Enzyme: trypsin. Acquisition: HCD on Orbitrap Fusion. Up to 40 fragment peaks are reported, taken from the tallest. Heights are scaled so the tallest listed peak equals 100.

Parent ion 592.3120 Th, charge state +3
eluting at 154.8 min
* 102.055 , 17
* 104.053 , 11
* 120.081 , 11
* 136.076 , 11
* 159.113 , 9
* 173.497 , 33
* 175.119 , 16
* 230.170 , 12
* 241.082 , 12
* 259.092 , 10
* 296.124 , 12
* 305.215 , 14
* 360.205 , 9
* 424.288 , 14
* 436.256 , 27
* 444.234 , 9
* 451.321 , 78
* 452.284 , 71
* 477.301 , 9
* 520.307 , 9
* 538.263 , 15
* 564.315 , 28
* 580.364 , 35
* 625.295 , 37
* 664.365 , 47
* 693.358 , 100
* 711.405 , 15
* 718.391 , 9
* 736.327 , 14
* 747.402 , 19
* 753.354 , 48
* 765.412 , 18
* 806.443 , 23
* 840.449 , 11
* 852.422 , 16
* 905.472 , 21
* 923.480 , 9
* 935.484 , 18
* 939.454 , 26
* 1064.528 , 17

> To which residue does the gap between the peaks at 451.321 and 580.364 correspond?
Spacing 129.043 -> glutamate (E), residue mass 129.043.

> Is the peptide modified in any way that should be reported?
Yes, this peptide has a TMTpro tag on the N-terminus and a TMTpro tag on K9.

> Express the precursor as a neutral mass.
Multiplying (m/z − 1.00728) by 3 gives a neutral mass of 1773.914 Da.

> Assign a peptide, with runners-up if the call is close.
[TMTpro]-MQEIEEMEK[TMTpro]
Estimated confidence: 0.99
Alternatives: none

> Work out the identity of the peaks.
b3 = 693.358, y1 = 451.321, y2 = 580.364, b2 = 564.315, b1 = 436.256, b4 = 806.443, b5 = 935.484, E immonium = 102.055, b6 = 1064.528, y3 = 711.405, intact tag = 305.215, M immonium = 104.053, y4 = 840.449
Probable co-eluting peptide: [TMTpro]-FPDTASVQSSFER [z=3] - y1 = 175.119, y4 = 538.263, y5 = 625.295, b3 = 664.365, y6 = 753.354, b4 = 765.412, y7 = 852.422, b6 = 923.480, y8 = 939.454